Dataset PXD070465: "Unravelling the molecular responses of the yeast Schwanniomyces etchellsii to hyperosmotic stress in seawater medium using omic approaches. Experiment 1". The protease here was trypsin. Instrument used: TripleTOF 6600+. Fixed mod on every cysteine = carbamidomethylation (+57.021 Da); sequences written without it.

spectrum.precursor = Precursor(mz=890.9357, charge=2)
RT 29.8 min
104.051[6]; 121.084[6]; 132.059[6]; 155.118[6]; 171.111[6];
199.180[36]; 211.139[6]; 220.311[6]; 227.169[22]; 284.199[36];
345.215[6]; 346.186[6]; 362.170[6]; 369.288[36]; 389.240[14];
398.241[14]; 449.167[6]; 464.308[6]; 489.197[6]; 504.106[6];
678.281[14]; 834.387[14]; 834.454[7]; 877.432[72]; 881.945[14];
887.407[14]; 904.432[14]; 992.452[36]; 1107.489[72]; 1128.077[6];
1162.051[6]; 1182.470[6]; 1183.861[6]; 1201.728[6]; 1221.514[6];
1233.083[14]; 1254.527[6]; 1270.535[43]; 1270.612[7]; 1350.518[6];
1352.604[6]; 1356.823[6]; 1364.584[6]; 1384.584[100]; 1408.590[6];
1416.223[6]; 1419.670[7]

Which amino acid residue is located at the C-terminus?
That is lysine (K).

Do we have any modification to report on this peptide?
None.

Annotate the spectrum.
LG internal = 171.111; a2 = 199.180; b3 = 284.199; y3 = 389.240; LGLN internal = 398.241; PDFE internal = 489.197; y14++ = 834.387; y7 = 877.432; parent-H2O++ = 881.945; b8-NH3 = 887.407; b8 = 904.432; y8 = 992.452; y9 = 1107.489; y10 = 1270.535; y11 = 1384.584

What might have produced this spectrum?
- ILGLNYDDPDFEIEK, 99%